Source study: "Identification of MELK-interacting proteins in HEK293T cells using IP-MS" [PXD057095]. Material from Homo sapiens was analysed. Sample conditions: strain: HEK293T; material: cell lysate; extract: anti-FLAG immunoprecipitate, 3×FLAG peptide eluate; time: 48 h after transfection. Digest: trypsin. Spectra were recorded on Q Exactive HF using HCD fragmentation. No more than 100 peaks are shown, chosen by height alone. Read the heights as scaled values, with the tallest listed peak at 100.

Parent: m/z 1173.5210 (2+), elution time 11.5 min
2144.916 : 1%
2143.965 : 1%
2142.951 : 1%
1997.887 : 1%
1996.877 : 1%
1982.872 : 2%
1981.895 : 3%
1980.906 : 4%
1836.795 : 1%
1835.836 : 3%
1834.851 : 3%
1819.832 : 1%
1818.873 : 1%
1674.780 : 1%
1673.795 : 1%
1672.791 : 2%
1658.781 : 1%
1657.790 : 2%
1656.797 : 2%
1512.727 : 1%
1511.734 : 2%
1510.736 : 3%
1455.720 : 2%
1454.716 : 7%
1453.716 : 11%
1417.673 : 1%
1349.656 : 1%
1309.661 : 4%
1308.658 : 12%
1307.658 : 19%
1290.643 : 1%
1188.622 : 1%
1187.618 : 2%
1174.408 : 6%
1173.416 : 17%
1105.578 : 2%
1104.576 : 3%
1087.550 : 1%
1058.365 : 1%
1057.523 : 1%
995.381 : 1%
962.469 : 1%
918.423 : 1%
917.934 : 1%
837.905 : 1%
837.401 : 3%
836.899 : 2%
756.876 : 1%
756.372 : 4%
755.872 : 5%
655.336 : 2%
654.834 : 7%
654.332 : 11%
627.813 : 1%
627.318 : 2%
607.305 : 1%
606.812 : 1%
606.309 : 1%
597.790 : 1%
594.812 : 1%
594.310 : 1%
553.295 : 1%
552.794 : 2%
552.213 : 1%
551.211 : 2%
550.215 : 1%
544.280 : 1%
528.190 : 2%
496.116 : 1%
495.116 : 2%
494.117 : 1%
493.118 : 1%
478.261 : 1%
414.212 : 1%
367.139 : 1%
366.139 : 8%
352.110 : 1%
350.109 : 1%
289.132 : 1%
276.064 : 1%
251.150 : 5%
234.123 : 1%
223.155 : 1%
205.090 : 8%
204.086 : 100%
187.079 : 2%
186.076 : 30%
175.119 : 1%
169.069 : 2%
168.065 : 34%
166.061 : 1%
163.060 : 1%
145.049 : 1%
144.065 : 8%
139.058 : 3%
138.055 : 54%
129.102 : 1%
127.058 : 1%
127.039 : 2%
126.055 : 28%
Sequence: LHYN[+1241.4545]VTTTR (prob. 90%)
Modified residues: an N-glycan of composition HexNAc3Hex3Fuc1 on N4
Elemental formula: C96H156N18O49
Calculated monoisotopic mass: 2345.0269 Da
Mass error: +0.3 ppm
Explained intensity: 77%
Bonds covered: 3 of 8
Protein match: Maternal embryonic leucine zipper kinase (MELK, Q14680)
Protein positions: 559-567
Stretches of unproven order: L1-H2, N4-V5, T6-R9
Assignments:
| m/z | ion |
|---|---|
| 138.055 | ox HexNAc fragment |
| 139.058 | ox HexNAc fragment iso1 |
| 144.065 | ox HexNAc fragment |
| 168.065 | ox HexNAc-2H2O |
| 169.069 | ox HexNAc-2H2O iso1 |
| 186.076 | ox HexNAc-H2O |
| 187.079 | ox HexNAc-H2O iso1 |
| 204.086 | ox HexNAc |
| 205.090 | ox HexNAc iso1 |
| 251.150 | b2 |
| 366.139 | ox HexHexNAc |
| 367.139 | ox HexHexNAc iso1 |
| 414.212 | b3 |
| 478.261 | y4 |
| 528.190 | ox Hex2HexNAc |
| 552.794 | Y0++ |
| 553.295 | Y0++ iso1 |
| 627.318 | b5 |
| 654.332 | Y1++ |
| 654.834 | Y1++ iso1 |
| 655.336 | Y1++ iso2 |
| 755.872 | Y2++ |
| 756.372 | Y2++ iso1 |
| 756.876 | Y2++ iso2 |
| 836.899 | Y3++ |
| 837.401 | Y3++ iso1 |
| 837.905 | Y3++ iso2 |
| 917.934 | Y4++ |
| 1104.576 | Y0 |
| 1105.578 | Y0 iso1 |
| 1307.658 | Y1 |
| 1308.658 | Y1 iso1 |
| 1309.661 | Y1 iso2 |
| 1453.716 | Y1+Fuc |
| 1454.716 | Y1+Fuc iso1 |
| 1455.720 | Y1+Fuc iso2 |
| 1510.736 | Y2 |
| 1511.734 | Y2 iso1 |
| 1512.727 | Y2 iso2 |
| 1656.797 | Y2+Fuc |
| 1657.790 | Y2+Fuc iso1 |
| 1658.781 | Y2+Fuc iso2 |
| 1672.791 | Y3 |
| 1673.795 | Y3 iso1 |
| 1834.851 | Y4 |